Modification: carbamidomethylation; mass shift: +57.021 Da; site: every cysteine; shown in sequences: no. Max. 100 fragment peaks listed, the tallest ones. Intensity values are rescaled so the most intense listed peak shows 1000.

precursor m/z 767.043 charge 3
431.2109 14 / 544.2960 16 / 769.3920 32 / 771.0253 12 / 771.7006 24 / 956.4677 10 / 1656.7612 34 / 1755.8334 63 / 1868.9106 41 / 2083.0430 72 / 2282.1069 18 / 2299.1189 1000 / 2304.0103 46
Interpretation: SEK[hydroxyisobutyryl]IVYGHLDDPANQEIER
Probability correct: 40%
Marked peaks:
y8: 956.4677
y14: 1656.7612
y15: 1755.8334
y16: 1868.9106
y17: 2083.0430
b3: 431.2109
b4: 544.2960
precursor: 2299.1189

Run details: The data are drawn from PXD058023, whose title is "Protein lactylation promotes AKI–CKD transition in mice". Source species: Mus musculus. Conditions of this sample: material: kidney. Proteolysis was carried out with trypsin. The mass spectrometer was timsTOF Pro. Peaks come from MaxQuant's processed lists, in which most multiply charged fragments are given as 1+.